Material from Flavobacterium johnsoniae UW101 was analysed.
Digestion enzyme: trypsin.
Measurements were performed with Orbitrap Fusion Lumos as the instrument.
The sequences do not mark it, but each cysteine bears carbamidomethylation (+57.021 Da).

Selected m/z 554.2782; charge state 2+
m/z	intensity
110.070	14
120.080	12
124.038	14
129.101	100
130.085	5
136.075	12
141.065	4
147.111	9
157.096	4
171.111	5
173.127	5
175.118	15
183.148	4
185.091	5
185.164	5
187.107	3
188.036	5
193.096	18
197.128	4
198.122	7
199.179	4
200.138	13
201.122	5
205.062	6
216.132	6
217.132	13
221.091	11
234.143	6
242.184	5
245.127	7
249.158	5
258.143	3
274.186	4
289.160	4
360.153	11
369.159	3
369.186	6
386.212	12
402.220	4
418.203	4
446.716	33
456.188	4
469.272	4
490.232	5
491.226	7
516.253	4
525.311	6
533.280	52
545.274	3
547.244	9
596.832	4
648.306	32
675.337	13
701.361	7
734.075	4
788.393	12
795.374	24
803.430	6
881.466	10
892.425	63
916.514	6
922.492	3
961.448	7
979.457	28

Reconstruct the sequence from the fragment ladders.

Taking the precursor at m/z 554.2782 with its charge of 2+, we get a neutral mass of 1106.542 Da.

y-ion ladder, read starting at the C-terminus, from H2O plus a proton (19.018):
y1 175.118: +156.100 = R
y2 289.160: +114.042 = N
y3 386.212: +97.052 = P
y4 533.280: +147.068 = F
y5 648.306: +115.026 = D
y6 795.374: +147.068 = F
y7 892.425: +97.051 = P
y8 979.457: +87.032 = S
Taking the last y ion from MH+ leaves 128.09 = K

Peptide matched to the spectrum: KSPFDFPNR, computed mass 1106.551 Da.

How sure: 0.99
Fragment matches: 175.118 = y1, 289.160 = y2, 386.212 = y3, 533.280 = y4, 648.306 = y5, 795.374 = y6, 892.425 = y7, 446.716 = y7 2+, 979.457 = y8, 490.232 = y8 2+, 216.132 = b2, 369.186 = y3-NH3, 516.253 = y4-NH3, 961.448 = y8-H2O, 198.122 = b2-H2O, 545.274 = precursor-H2O 2+, 157.096 = int. SP-CO, 185.091 = int. SP, 217.132 = int. PF-CO, 245.127 = int. PF, 360.153 = int. PFD, 120.080 = imm F